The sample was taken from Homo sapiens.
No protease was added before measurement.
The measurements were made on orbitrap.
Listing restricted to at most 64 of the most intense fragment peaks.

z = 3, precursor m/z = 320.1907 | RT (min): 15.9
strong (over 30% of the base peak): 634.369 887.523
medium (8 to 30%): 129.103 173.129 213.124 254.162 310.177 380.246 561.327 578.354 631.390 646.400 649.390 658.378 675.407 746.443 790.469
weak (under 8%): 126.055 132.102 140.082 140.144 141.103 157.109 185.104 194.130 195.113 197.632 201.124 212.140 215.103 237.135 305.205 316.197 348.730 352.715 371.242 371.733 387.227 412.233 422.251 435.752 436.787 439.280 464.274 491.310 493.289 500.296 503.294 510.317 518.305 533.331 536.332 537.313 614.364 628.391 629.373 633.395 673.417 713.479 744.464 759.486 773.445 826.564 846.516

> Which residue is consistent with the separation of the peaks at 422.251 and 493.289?
The spacing comes out at 71.038. That corresponds to alanine (A), residue mass 71.037.

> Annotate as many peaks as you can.
ion	m/z
a2	141.103
y2-18	195.113
y2	213.124
int(PR)	254.162
y3	310.177
b6-18^2+	316.197
y7-17^2+	387.227
b4	422.251
y8-17^2+	435.752
b5	493.289
y5	537.313
int(PRPAR)	578.354
y6	634.369
b6	649.390
int(PRPARP)	675.407
b7	746.443
y7-17	773.445
y7	790.469
y8	887.523

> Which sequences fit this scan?
APRPARPPP [confident]

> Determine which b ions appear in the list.
b4, b5, b6 and b7.